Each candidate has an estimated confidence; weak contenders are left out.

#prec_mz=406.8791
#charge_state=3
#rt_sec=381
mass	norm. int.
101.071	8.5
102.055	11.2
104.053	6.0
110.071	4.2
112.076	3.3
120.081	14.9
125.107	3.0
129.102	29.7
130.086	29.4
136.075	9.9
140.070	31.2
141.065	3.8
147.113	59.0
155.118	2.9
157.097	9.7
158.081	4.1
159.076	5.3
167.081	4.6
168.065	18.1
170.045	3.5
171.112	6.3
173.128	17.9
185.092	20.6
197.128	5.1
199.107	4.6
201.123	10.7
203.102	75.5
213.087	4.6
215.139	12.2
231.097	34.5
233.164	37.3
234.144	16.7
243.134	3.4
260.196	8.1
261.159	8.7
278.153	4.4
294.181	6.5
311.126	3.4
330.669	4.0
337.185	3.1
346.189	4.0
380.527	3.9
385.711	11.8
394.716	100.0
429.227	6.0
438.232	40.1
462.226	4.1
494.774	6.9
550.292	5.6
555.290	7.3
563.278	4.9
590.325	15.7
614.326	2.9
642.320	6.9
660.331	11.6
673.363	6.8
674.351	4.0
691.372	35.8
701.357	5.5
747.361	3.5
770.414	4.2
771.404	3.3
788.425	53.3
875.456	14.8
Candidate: TELSPTARESK
Assignment confidence: very likely, 90%
Next best: -
Formula: C50H87N15O20
Calculated monoisotopic mass: 1217.6252 Da
Precursor error: -8.0 ppm
Intensity explained: 75%
Bonds covered: 7 of 10
Source protein: Sodium-dependent phosphate transport protein 4 (SLC17A3, O00476)
Position in protein: 5-15
Organism: Homo sapiens
Order taken from the database: T1-E2, A7-E9
Ions assigned: immonium E 102.06, y1-18 129.10, y1-17 130.09, y1 147.11, int. SP-28 157.10, int. SP-18 167.08, int. PT-28 171.11, int. LS-28 173.13, int. SP 185.09, int. PT 199.11, int. LS 201.12, a2 203.10, b2-18 213.09, int. EL-28 215.14, b2 231.10, y2 234.14, int. EL 243.13, y6-18^2+ 337.19, y6^2+ 346.19, y7-18^2+ 385.71, y7^2+ 394.72, y8-18^2+ 429.23, y8^2+ 438.23, y9^2+ 494.77, y10-18^2+ 550.29, int. PTARE 555.29, y5 590.33, int. PTARES 642.32, y6-18 673.36, y6-17 674.35, y6 691.37, y7-18 770.41, y7-17 771.40, y7 788.43, y8 875.46

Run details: Sample from Homo sapiens. Conditions of this sample: method: Q Exactive, LC-MS/MS. Protease: trypsin. Fragmented by HCD.